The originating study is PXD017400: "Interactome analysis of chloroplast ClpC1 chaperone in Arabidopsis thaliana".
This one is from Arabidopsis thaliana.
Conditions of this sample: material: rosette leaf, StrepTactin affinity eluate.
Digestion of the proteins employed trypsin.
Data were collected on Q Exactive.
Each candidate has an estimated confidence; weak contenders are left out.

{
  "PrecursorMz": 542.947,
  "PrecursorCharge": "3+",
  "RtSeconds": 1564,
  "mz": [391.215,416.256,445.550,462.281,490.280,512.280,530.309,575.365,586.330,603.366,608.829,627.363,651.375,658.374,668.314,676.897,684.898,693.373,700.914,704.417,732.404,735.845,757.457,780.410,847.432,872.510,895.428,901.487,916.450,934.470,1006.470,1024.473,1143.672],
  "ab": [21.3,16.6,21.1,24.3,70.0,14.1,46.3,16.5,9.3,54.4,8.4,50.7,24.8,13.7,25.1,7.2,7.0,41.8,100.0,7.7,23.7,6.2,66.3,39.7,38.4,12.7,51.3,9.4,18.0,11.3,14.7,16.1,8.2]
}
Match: RAYVLEDSYNQLR (0.99)
Modified residues: none
Elemental formula: C71H111N21O23
Monoisotopic mass: 1625.8162 Da
Bonds covered: 8 of 12
Precursor neutral mass: 1625.819 Da
Order taken from the database: R1-Y3, Q11-R13
Marked peaks: 416.256 y3+ | 530.309 y4+ | 693.373 y5+ | 780.410 y6+ | 895.428 y7+ | 1024.473 y8+ | 391.215 b3+ | 490.280 b4+ | 603.366 b5+ | 732.404 b6+ | 847.432 b7+ | 934.470 b8+ | 1006.470 y8-H2O+ | 586.330 b5-NH3+ | 916.450 b8-H2O+ | 704.417 a6+